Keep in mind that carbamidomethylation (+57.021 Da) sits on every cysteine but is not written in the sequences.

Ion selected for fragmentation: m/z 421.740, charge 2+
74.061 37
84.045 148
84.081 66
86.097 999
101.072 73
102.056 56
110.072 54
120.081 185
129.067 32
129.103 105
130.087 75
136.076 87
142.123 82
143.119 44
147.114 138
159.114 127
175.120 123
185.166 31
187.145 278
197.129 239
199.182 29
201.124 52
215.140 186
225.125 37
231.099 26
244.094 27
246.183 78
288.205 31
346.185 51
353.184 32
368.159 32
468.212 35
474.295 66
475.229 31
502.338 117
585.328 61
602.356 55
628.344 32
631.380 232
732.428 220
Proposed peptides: unidentified

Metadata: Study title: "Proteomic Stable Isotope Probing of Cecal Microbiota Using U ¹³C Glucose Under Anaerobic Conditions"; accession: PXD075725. Recorded for this sample: organism: mouse cecal microbiota; treatment: 100% U-13C glucose labelling; medium: deoxygenated M9 medium with 0.3 g/L sodium thioglycolate; setting: anaerobic incubation. Proteins were proteolysed with trypsin. MS/MS on Orbitrap Fusion Lumos, fragmentation by HCD.